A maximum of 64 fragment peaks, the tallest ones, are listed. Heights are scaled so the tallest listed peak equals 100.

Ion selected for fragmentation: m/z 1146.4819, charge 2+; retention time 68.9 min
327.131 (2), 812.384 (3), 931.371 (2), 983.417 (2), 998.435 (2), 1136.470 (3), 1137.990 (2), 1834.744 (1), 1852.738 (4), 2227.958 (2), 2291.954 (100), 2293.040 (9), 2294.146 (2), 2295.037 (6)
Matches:
1) YYITDGVDATFDTGM(ox)QYC(cam)R 90%
Theoretical neutral mass: 2290.9511 Da
Precursor mass error: -0.8 ppm
Bond coverage: 5 of 18
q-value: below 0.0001
Precursor neutral mass: 2290.949 Da
Order not shown by the fragments: T4-V7, D8-A9, T10-D12, T13-R19
Interpreted peaks:
b2: 327.131
b7: 812.384
y7: 931.371
y17^2+: 983.417
b9: 998.435
y16-18: 1834.744
y16: 1852.738
p: 2291.954

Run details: Digest: trypsin. Spectrometer: timsTOF Pro.